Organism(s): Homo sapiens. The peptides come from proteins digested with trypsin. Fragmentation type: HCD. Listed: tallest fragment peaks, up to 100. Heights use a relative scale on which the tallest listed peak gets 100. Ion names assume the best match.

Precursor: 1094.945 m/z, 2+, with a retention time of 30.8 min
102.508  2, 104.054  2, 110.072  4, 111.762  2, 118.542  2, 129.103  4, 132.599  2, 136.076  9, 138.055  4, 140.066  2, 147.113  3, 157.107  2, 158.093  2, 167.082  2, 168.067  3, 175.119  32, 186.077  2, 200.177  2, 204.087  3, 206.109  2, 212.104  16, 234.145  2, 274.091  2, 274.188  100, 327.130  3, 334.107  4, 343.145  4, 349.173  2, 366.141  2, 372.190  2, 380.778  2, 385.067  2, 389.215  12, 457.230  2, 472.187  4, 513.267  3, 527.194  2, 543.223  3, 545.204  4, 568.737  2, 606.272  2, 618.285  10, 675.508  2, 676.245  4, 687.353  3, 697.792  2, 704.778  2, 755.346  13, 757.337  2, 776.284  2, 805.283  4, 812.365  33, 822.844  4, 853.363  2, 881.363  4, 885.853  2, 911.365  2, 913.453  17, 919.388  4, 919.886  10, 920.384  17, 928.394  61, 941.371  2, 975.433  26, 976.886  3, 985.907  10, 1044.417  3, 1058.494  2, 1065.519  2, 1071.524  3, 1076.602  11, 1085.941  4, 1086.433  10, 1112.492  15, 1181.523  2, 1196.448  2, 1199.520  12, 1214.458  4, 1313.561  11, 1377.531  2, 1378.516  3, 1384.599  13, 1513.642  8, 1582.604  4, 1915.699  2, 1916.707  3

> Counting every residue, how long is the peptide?
Peptide length = 19 residues.

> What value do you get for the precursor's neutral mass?
Take the m/z, subtract 1.00728, multiply what remains by 2, and you get 2187.875 Da.

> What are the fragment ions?
175.119 y(1); 274.188 y(2); 389.215 y(3); 618.285 y(5); 755.346 y(6); 812.365 y(7); 975.433 y(8); 1112.492 y(9); 1199.520 y(10); 1313.561 y(11); 1384.599 y(12); 1513.642 y(13); 822.844 y(14)++; 928.394 y(16)++; 985.907 y(17)++; 334.107 b(3); 545.204 b(5); 676.245 b(6); 805.283 b(7); 1214.458 b(11); 1377.531 b(12); 1915.699 b(17); 157.107 y(1)-H2O; 158.093 y(1)-NH3; 372.190 y(3)-NH3; 919.388 y(16)-H2O++; 919.886 y(16)-NH3++; 527.194 b(5)-H2O; 1196.448 b(11)-H2O; 1085.941 prec-H2O++; 1086.433 prec-NH3++; 212.104 int(PN); 327.130 int(DPN); 343.145 int(PNM); 472.187 int(PNME); 543.223 int(PNMEA); 104.054 imm M; 110.072 imm H; 136.076 imm Y; 920.384 y(16)-NH3++ 13C; 1916.707 b(17) 13C

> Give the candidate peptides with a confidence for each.
MSDPNMEANSHYGHNDDVR
Reliability: high, 99%

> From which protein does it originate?
Platelet endothelial cell adhesion molecule (PECAM1, P16284), residues 652 to 670.

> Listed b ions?
b3, b5, b6, b7, b11, b12 and b17.

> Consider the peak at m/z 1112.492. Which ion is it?
Peak m/z 1112.492 -> y(9): the last 9 residues (HYGHNDDVR), charge 1+.

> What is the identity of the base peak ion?
m/z 274.188 is y(2): the last 2 residues (VR), charge 1+.